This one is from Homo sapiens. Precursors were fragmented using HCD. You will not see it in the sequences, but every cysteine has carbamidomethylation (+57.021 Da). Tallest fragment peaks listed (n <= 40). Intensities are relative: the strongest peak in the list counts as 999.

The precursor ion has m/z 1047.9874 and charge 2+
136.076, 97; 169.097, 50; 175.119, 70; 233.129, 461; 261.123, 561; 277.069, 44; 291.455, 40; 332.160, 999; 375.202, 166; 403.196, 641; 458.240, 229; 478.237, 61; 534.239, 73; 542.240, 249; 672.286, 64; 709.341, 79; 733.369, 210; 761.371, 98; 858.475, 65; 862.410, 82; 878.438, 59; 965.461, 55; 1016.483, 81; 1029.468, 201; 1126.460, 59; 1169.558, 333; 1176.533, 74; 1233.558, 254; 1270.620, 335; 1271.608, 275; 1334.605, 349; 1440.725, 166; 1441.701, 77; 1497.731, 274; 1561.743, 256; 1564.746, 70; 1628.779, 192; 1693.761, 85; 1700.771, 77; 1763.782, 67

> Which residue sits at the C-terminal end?
R (arginine).

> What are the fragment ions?
175.119 → y1
542.240 → y4
1029.468 → y9
1176.533 → y10
1233.558 → y11
1334.605 → y12
1561.743 → y15
261.123 → b2
332.160 → b3
403.196 → b4
534.239 → b5
761.371 → b8
862.410 → b9
478.237 → y4-CH4SO
878.438 → y8-CH4SO
1169.558 → y11-CH4SO
1497.731 → y15-CH4SO
1628.779 → y16-CH4SO
233.129 → a2
375.202 → a4
733.369 → a8
136.076 → Y immonium

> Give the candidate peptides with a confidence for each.
PYAAMGGLTGFSSLAEGYM(+15.99)R
Certainty: near certain

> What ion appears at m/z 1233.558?
Peak at m/z 1233.558, assigned y11: the last 11 residues (GFSSLAEGYMR), charge 1+.